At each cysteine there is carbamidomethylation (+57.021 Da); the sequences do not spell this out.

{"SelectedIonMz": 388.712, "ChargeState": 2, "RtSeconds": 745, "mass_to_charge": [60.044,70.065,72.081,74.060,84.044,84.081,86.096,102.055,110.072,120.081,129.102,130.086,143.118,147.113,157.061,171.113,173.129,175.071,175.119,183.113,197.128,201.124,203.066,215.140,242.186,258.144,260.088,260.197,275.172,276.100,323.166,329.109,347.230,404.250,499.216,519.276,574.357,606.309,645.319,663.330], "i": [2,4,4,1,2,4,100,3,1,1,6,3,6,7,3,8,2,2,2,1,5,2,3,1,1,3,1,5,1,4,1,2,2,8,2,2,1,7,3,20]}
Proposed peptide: LGSDGSLK
How sure: very strong, 99%
PTMs: none
Explained intensity: 85%
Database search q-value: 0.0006
Observed mass: 775.409 Da
Order not shown by the fragments: none
Labelled peaks: 60.04 [imm S], 84.08 [imm K-NH3], 86.10 [imm L/I], 129.10 [y1-H2O], 130.09 [y1-NH3], 143.12 [a2], 147.11 [y1], 171.11 [b2], 173.13 [internal SL-CO], 175.07 [internal SD-CO], 183.11 [internal SL-H2O], 201.12 [internal SL], 203.07 [internal SD], 242.19 [y2-H2O], 258.14 [b3], 260.09 [internal GSD], 260.20 [y2], 323.17 [y7-H2O 2+], 347.23 [y3], 404.25 [y4], 499.22 [b6-H2O], 519.28 [y5], 606.31 [y6], 645.32 [y7-H2O], 663.33 [y7]

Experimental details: The protease used was trypsin. How were the spectra acquired? On Q Exactive, using HCD.